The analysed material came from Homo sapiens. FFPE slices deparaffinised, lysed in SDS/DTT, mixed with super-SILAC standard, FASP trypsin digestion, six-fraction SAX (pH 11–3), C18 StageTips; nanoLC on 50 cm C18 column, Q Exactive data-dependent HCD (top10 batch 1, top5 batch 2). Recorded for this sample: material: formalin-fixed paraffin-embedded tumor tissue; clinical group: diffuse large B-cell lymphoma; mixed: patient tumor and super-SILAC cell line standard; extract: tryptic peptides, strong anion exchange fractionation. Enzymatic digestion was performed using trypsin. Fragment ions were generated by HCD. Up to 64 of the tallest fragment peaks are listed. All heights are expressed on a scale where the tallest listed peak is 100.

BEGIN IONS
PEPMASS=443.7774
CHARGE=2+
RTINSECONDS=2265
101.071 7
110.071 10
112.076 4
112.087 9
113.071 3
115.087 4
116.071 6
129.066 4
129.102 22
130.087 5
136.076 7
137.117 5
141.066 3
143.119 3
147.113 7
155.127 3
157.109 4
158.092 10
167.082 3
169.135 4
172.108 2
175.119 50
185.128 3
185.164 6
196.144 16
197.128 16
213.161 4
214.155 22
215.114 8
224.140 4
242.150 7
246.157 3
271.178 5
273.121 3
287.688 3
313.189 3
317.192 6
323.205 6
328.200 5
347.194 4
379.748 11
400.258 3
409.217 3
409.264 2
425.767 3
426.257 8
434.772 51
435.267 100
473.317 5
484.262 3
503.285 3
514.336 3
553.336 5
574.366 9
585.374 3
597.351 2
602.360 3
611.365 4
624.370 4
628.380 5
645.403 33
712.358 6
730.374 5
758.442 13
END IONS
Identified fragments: {"y1": 175.119, "y2": 246.157, "y4": 473.317, "y5": 574.366, "y5^2": 287.688, "y6": 645.403, "y6^2": 323.205, "y7^2": 379.748, "b2": 242.150, "b3": 313.189, "y1-H2O": 157.109, "y1-NH3": 158.092, "y3-NH3": 328.200, "y6-NH3": 628.380, "b2-H2O": 224.140, "b6-NH3": 624.370, "a1": 101.071, "a2": 214.155, "parent-H2O^2": 434.772, "parent-NH3^2": 435.267, "internal LA": 185.128, "internal ATKV": 400.258, "imm. R-NH3": 112.087}
Assignment: QLATKVAR (confident, 99%)
PTMs: none
Chemical formula: C38H71N13O11
Error: +0.7 ppm
Intensity explained: 61%
Bonds covered: 6 of 7
Source protein: Histone H3.1t (H3-4, Q16695)
Protein positions: 20-27
Organism: Homo sapiens